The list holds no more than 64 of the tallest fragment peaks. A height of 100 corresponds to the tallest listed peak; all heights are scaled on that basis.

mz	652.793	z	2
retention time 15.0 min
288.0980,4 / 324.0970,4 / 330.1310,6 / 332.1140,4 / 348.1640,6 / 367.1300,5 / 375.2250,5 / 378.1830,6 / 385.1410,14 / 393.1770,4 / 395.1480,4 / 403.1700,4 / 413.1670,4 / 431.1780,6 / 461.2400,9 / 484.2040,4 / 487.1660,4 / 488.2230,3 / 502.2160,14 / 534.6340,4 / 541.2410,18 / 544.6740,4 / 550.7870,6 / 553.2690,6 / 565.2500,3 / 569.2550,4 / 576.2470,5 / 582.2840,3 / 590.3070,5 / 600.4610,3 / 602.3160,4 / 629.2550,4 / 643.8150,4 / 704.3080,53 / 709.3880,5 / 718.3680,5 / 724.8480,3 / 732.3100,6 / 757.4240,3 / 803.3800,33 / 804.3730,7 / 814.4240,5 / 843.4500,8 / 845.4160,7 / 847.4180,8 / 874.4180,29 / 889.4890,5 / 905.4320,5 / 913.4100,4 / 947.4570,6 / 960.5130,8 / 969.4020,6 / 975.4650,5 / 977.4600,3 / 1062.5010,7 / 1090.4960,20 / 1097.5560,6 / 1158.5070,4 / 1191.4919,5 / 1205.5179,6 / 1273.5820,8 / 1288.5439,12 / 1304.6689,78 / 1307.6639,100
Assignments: y(3) +C[Carbamidomethyl]AK 378.18 | y(4) +Y 541.24 | y(5) +Y 704.31 | y(6) +V 803.38 | y(7) +A 874.42 | y(8) +T 975.47 | y(9) +D 1090.50 | b(3) +AE[Methyl]D 330.13 | b(4) +T 431.18 | b(5) +A 502.22 | b(4)-H2O 413.17 | b(5)-H2O 484.20 | YYC[Carbamidomethyl] internal 487.17
Rank 1: AE[Methyl]DTAVYYC[Carbamidomethyl]AK
Match confidence: 85%
Chemical formula: C57H85N13O20S | Calculated monoisotopic mass: 1303.5755 Da | Intensity explained: 31% | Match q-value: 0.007

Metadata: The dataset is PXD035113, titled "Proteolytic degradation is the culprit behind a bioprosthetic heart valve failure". Sample: Homo sapiens. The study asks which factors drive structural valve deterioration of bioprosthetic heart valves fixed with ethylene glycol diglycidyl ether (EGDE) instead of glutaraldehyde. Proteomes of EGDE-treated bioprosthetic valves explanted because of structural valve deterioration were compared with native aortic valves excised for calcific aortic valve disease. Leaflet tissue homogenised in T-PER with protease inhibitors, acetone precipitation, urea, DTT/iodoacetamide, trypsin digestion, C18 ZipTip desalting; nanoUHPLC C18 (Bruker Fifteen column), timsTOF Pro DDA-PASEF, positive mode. Protease used: trypsin.